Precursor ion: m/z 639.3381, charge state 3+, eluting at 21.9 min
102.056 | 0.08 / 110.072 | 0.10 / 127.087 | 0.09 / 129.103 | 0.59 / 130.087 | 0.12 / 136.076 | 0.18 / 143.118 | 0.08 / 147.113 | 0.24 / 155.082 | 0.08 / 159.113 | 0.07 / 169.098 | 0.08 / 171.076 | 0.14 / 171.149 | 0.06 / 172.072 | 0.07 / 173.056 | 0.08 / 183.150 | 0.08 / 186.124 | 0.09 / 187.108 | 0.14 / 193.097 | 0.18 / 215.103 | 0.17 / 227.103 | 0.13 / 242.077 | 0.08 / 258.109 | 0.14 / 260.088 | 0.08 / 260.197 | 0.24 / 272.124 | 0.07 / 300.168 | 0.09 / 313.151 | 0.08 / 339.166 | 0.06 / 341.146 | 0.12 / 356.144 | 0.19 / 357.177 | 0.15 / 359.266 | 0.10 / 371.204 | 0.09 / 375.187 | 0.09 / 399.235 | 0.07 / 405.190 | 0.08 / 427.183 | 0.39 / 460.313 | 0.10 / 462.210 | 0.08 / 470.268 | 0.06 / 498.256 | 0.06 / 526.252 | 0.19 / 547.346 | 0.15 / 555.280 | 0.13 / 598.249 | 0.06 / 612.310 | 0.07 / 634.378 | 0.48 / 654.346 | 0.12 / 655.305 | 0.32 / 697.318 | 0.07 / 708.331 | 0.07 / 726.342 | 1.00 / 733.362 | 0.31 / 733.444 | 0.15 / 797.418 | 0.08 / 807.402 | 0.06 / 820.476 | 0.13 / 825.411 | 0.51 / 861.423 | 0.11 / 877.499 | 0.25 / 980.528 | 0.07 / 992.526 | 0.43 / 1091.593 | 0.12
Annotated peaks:
| m/z | ion |
|---|---|
| 147.113 | y(1) |
| 260.197 | y(2) |
| 359.266 | y(3) |
| 460.313 | y(4) |
| 547.346 | y(5) |
| 634.378 | y(6) |
| 733.444 | y(7) |
| 820.476 | y(8) |
| 877.499 | y(9) |
| 992.526 | y(10) |
| 1091.593 | y(11) |
| 172.072 | b(2) |
| 300.168 | b(3) |
| 655.305 | b(6) |
| 726.342 | b(7) |
| 825.411 | b(8) |
| 129.103 | y(1)-H2O |
| 130.087 | y(1)-NH3 |
| 708.331 | b(7)-H2O |
| 807.402 | b(8)-H2O |
| 797.418 | a(8) |
| 159.113 | internal SV-CO |
| 169.098 | internal SV-H2O |
| 173.056 | internal DG |
| 186.124 | internal GK |
| 187.108 | internal SV |
| 215.103 | internal VD |
| 227.103 | internal PE |
| 242.077 | internal DGS-H2O |
| 260.088 | internal DGS |
| 272.124 | internal VDG |
| 356.144 | internal PEE |
| 375.187 | internal VSST |
| 427.183 | internal PEEA |
| 526.252 | internal PEEAV |
| 102.056 | imm E |
Top hit: [+57.0215]-GGKPEEAVVDGSVSSTVLK (confidence 75%)
Observed mass: 1914.992 Da

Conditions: The sample comes from Equus caballus. Sample details: material: superficial digital flexor tendon fascicles; time: foetus (6-9 months gestation). Protein cleavage by trypsin. Acquired on Q Exactive.